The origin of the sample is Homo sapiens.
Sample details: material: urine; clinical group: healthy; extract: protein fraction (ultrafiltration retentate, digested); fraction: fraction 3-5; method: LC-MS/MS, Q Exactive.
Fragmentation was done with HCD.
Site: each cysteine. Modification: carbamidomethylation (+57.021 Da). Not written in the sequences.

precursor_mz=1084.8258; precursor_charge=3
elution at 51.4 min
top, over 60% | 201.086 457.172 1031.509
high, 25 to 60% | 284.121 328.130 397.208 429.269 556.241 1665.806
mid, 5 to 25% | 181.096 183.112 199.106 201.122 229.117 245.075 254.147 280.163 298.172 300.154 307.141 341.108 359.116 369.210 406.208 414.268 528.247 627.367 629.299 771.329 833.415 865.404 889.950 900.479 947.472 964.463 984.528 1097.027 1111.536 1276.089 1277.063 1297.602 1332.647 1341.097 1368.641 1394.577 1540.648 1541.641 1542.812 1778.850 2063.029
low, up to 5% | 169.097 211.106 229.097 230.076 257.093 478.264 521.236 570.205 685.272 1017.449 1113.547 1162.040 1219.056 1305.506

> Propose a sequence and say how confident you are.
CIAEVENDEMPADLPSLAADFVESKDVCK, probability 99%

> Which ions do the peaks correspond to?
int(PAD) 284.121 | int(AEV) 300.154 | y2 307.141 | int(END-H2O) 341.108 | int(END) 359.116 | int(PSLA) 369.210 | int(PADL) 397.208 | y3 406.208 | y4 521.236 | y15++ 833.415 | y7 865.404 | y16++ 889.950 | y17++ 947.472 | y8 964.463 | y19++ 1031.509 | y20++ 1097.027 | y9 1111.536 | y22++ 1219.056 | y23++ 1276.089 | y11 1297.602 | y12 1368.641 | y15 1665.806

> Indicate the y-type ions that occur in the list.
y2, y3, y4, y7, y8, y9, y11, y12, y15, y16, y17, y19, y20, y22 and y23.

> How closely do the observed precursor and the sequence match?
Calculated m/z: 1084.8297; error: -3.6 ppm.

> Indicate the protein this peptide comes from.
Albumin (ALB, P02768), residues 313 to 341.